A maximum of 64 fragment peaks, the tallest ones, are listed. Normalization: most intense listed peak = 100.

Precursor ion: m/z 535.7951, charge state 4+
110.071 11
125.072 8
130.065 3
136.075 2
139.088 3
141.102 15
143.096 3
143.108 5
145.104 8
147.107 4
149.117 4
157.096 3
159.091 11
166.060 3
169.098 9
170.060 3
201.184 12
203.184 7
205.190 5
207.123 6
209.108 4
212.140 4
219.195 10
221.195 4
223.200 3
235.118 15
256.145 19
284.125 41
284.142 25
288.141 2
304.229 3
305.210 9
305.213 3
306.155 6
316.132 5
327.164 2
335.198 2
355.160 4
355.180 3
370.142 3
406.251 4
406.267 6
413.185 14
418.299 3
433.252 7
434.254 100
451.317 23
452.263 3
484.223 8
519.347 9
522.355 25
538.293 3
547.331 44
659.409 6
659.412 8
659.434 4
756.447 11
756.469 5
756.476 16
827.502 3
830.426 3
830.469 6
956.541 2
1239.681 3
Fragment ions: imm(H) (110.071), internal PA-CO (141.102), imm(W) (159.091), internal PA (169.098), internal PH-CO (207.123), internal PH (235.118), internal PAD (284.125), cleaved tag (305.210), internal APH (306.155), internal PADA (355.160), a1 (406.267), b1 (434.254), y1 (451.317), a2 (519.347), y2 (522.355), b2 (547.331), y3 (659.412), y4 (756.469), y5 (827.502), b5 (830.469), y6 (956.541), y8 (1239.681)
Plausible peptides:
#1 (+304.21)-EIPADAPWEAPHAK(+304.21): 0.99
Modified residues: an iTRAQ 8-plex tag on the N-terminus and an iTRAQ 8-plex tag on K14
Formula: C84[13C]14H150N24[15N]2O27
Monoisotopic mass: 2139.1574 Da
Error: -2.9 ppm
Intensity explained: 59%
Bond coverage: 10 of 13
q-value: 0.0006
Precursor neutral mass: 2139.151 Da

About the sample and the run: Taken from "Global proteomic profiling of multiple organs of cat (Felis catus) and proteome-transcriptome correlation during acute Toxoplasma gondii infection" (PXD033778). Organism(s): Felis catus. Proteins were subjected to digestion with trypsin. Instrument | TripleTOF 5600.